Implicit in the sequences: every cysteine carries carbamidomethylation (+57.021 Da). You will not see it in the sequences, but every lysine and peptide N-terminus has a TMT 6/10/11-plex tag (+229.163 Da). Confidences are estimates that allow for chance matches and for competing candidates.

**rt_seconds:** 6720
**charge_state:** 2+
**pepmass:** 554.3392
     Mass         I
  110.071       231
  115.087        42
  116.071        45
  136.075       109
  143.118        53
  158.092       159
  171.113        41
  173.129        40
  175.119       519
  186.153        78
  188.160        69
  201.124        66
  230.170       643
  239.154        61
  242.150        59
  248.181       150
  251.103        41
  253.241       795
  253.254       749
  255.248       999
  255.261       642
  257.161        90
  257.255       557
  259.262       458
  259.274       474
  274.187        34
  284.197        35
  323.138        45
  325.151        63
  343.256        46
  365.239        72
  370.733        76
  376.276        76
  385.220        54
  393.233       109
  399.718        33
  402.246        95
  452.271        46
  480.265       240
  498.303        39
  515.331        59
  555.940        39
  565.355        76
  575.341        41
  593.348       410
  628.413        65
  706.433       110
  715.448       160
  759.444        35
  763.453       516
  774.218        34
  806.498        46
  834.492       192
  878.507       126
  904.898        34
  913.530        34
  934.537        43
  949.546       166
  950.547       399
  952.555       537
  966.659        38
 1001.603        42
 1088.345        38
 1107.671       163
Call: YSLLGAVR, 99%
Elemental formula: C48[13C]4H87N12[15N]O13 | Bond coverage: 7 of 7 | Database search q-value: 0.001 | Neutral mass: 1106.664 Da | Order taken from the database: none
Assigned peaks: 136.075 -> imm(Y), 158.092 -> y1-NH3, 175.119 -> y1, 230.170 -> cleaved tag, 242.150 -> internal LGA, 257.161 -> y2-NH3, 274.187 -> y2, 284.197 -> internal LLG, 365.239 -> a1, 385.220 -> y4-NH3, 393.233 -> b1, 402.246 -> y4, 452.271 -> a2, 480.265 -> b2, 498.303 -> y5-NH3, 515.331 -> y5, 565.355 -> a3, 575.341 -> b3-H2O, 593.348 -> b3, 628.413 -> y6, 706.433 -> b4, 715.448 -> y7, 763.453 -> b5, 806.498 -> a6, 834.492 -> b6, 1107.671 -> p

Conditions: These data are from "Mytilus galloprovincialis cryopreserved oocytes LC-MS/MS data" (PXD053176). Species: Mytilus galloprovincialis. Conditions of this sample: material: oocytes; multiplexed conditions: seawater control, DMSO 1.5 M, ethylene glycol 1.5 M, each cryoprotectant with flash freezing or monitored slow freezing; fraction: 7. Protein cleavage by trypsin. MS/MS acquired on LTQ Orbitrap Elite.